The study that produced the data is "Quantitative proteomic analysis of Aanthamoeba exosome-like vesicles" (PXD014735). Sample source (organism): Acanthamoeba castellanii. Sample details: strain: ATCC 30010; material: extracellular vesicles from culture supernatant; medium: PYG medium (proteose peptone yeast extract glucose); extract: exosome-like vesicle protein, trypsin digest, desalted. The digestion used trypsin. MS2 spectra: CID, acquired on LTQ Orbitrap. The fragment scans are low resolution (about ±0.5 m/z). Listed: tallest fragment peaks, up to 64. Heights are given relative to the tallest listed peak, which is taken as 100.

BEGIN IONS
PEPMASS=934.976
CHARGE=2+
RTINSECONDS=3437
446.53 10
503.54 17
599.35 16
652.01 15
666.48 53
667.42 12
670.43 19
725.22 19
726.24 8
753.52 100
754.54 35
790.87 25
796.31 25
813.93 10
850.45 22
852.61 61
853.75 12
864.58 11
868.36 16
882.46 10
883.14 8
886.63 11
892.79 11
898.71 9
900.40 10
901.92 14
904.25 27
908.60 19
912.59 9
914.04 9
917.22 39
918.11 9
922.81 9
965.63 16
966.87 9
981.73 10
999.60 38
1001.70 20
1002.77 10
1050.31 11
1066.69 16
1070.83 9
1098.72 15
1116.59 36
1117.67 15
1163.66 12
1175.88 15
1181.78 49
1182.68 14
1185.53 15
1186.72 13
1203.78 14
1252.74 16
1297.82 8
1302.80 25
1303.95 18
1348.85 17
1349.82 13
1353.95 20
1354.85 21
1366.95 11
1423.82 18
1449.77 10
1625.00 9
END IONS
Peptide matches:
- DGVMLTADTLVSYGSLAR, probability 99%
Monoisotopic mass: 1867.9350 Da; Explained intensity: 54%; Cleavages seen: 10 of 17; Protein match: Proteasome subunit beta (ACA1_159830, L8HAD3)
Annotation: 446.53 [y4] | 503.54 [y5] | 666.48 [y6] | 753.52 [y7] | 852.61 [y8] | 965.63 [y9] | 1066.69 [y10] | 1181.78 [y11] | 1252.74 [y12] | 1353.95 [y13] | 1116.59 [b11] | 1203.78 [b12] | 1423.82 [b14] | 599.35 [b6-H2O] | 670.43 [b7-H2O] | 999.60 [b10-H2O] | 1098.72 [b11-H2O] | 1348.85 [b13-H2O] | 667.42 [y6 iso1] | 754.54 [y7 iso1] | 853.75 [y8 iso1] | 1117.67 [b11 iso1] | 1182.68 [y11 iso1] | 1349.82 [b13-H2O iso1] | 1354.85 [y13 iso1]